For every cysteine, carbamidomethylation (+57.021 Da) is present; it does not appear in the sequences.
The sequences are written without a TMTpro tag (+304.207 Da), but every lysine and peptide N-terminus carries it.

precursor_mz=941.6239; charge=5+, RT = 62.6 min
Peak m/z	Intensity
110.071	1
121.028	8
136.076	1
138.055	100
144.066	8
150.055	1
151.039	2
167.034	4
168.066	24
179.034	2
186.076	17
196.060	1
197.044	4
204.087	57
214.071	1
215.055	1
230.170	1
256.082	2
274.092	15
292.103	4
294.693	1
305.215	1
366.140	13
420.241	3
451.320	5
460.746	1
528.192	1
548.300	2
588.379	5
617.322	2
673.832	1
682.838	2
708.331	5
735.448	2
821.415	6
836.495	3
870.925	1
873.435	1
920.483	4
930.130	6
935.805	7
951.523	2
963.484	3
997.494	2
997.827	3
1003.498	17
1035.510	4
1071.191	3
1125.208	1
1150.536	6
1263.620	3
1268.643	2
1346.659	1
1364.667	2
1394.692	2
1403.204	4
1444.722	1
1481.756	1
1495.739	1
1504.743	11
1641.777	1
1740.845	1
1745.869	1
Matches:
#1 DQCIVDDITYNVNDTFHK carrying about 1899 Da of N-glycan of unsettled composition - 90%
Measured neutral mass: 4703.083 Da
Ion assignments: 138.055 is ox HexNAc fragment; 204.087 is ox HexNAc; 168.066 is ox HexNAc-2H2O; 186.076 is ox HexNAc-H2O; 1003.498 is Y1(3+); 366.140 is ox HexHexNAc; 1504.743 is Y1(2+); 144.066 is ox HexNAc fragment; 935.805 is Y0(3+); 1150.536 is b7; 821.415 is b4; 588.379 is y2; 451.320 is y1; 708.331 is b3; 1403.204 is Y0(2+); 1035.510 is b6; 920.483 is b5; 1263.620 is b8; 420.241 is b1; 836.495 is y4; 1071.191 is Y2(3+); 735.448 is y3; 1364.667 is b9; 548.300 is b2; 951.523 is y5; 1740.845 is b12; 528.192 is ox Hex2HexNAc; 1641.777 is b11; 305.215 is intact tag; 136.076 is Y immonium; 1346.659 is b9-H2O; 1125.208 is Y3(3+); 294.693 is y2(2+); 110.071 is H immonium

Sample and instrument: organism=Homo sapiens. Sample conditions: material: aortic valve leaflet; extract: guanidine HCl extract, glycopeptide enriched (HILIC-Z); multiplexed groups: control valve, noncalcified and calcified regions of diseased valve, pooled reference. Protease: trypsin. Acquisition details: instrument Orbitrap Ascend, fragmentation HCD.